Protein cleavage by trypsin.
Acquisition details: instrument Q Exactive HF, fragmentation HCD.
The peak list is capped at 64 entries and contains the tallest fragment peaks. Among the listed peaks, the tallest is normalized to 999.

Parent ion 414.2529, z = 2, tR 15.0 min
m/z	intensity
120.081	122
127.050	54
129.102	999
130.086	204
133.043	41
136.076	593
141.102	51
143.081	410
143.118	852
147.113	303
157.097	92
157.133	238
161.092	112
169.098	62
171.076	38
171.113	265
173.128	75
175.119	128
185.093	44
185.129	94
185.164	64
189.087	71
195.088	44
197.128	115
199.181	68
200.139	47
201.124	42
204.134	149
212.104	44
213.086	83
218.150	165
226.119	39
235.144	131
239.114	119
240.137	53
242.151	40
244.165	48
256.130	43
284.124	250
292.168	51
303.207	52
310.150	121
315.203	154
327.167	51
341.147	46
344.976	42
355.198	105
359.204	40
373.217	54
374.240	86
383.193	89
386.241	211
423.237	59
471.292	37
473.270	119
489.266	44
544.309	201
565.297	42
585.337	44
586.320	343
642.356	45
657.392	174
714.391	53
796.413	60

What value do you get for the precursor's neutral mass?
That works out to 826.491 Da: (m/z − 1.00728) × 2.

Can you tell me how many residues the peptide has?
9 amino acid residues.

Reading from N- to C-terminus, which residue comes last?
The residue is lysine (K).

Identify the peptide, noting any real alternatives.
1) AVIASPAAK (secure)

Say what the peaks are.
y1-H2O (129.102), y1-NH3 (130.086), a2 (143.118), y1 (147.113), b2 (171.113), y2-H2O (200.139), y2-NH3 (201.124), y2 (218.150), ASP internal (256.130), ASPA internal (327.167), y4 (386.241), y5 (473.270), y6 (544.309), y7 (657.392)
Probable co-eluting peptide: AAVPDAVGK, 2+, precursor 414.24. Ions: b2 (143.081), y2 (204.134), b3 (242.151), y4 (374.240), y5 (489.266), y6 (586.320)